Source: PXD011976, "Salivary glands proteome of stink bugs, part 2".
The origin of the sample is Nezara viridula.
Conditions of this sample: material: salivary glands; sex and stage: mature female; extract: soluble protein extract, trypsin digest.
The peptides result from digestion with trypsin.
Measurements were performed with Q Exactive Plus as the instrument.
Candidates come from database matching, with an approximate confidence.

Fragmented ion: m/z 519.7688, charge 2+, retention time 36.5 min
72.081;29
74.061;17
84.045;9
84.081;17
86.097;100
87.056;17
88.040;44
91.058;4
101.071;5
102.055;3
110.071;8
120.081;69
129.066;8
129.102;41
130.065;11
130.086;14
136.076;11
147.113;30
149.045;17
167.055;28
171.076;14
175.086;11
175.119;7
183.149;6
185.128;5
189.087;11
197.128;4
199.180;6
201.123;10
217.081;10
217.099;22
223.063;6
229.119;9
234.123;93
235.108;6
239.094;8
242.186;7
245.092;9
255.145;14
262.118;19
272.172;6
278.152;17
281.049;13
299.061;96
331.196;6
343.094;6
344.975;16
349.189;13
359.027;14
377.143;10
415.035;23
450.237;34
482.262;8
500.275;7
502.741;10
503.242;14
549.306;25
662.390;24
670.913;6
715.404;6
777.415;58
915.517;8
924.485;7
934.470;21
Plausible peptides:
1. NFDLVTAMK: confident
Mods: none
Elemental formula: C46H75N11O14S
Monoisotopic mass: 1037.5216 Da
Mass error: +1.4 ppm
Share of listed intensity explained: 59%
Bond coverage: 8 of 8
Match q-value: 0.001
From protein: alpha-glucosidase (NEZAVI_LOCUS11507, A0A9P0MRX4)
Protein positions: 315-323
Protein's organism: Nezara viridula
Measured neutral mass: 1037.523 Da
Cleavage: one end was not made by the enzyme
Order not fixed by the main ion series: none
Assignments:
72.081;29 "Imm-V"
74.061;17 "Imm-T"
84.045;9 "?"
84.081;17 "Imm-K-NH3"
86.097;100 "Imm-L/I"
87.056;17 "a1"
88.040;44 "Imm-D"
91.058;4 "?"
101.071;5 "?"
102.055;3 "?"
110.071;8 "?"
120.081;69 "Imm-F"
129.066;8 "?"
129.102;41 "y1-H2O"
130.065;11 "?"
130.086;14 "y1-NH3"
136.076;11 "?"
147.113;30 "y1"
149.045;17 "?"
167.055;28 "?"
171.076;14 "?"
175.086;11 "?"
175.119;7 "?"
183.149;6 "?"
185.128;5 "?"
189.087;11 "?"
197.128;4 "?"
199.180;6 "?"
201.123;10 "internal VT"
217.081;10 "?"
217.099;22 "?"
223.063;6 "?"
229.119;9 "internal DL"
234.123;93 "a2"
235.108;6 "?"
239.094;8 "?"
242.186;7 "?"
245.092;9 "b2-NH3"
255.145;14 "?"
262.118;19 "b2"
272.172;6 "?"
278.152;17 "y2"
281.049;13 "?"
299.061;96 "?"
331.196;6 "?"
343.094;6 "?"
344.975;16 "?"
349.189;13 "y3"
359.027;14 "?"
377.143;10 "b3"
415.035;23 "?"
450.237;34 "y4"
482.262;8 "?"
500.275;7 "?"
502.741;10 "?"
503.242;14 "?"
549.306;25 "y5"
662.390;24 "y6"
670.913;6 "?"
715.404;6 "?"
777.415;58 "y7"
915.517;8 "?"
924.485;7 "y8"
934.470;21 "?"